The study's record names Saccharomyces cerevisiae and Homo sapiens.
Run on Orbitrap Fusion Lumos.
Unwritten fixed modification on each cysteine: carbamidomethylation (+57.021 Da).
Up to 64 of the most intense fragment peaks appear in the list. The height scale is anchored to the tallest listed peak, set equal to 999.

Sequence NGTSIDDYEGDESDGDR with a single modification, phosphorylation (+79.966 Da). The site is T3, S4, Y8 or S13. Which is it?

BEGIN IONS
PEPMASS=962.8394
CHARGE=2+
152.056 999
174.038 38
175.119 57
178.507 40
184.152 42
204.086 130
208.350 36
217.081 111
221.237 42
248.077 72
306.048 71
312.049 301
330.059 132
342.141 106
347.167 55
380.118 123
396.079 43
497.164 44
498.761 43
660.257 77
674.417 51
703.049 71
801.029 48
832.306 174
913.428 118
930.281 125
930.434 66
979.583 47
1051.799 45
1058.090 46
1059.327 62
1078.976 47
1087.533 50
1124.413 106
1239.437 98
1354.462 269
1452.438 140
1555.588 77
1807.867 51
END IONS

The position is S13, as in NGTSIDDYEGDES[+79.9663]DGDR. Modification at S13 explains y8 at 930.281 and y9 at 1059.327; modification at Y8 does not. Placement on S13 fits y8 at 930.281, y9 at 1059.327 and y12 at 1452.438; placement on S4 does not. There is a fit between y8 at 930.281, y9 at 1059.327 and y12 at 1452.438 and S13, and none between y8 at 930.281, y9 at 1059.327 and y12 at 1452.438 and T3.

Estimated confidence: very high
Ions assigned:
ion	m/z
y12-H3PO4	1354.462
y8-H3PO4	832.306
y12	1452.438
y8	930.281
b4-H2O	342.141
y10-H3PO4	1124.413
y11-H3PO4	1239.437
y6-H3PO4	660.257
y9	1059.327
y1	175.119
y3	347.167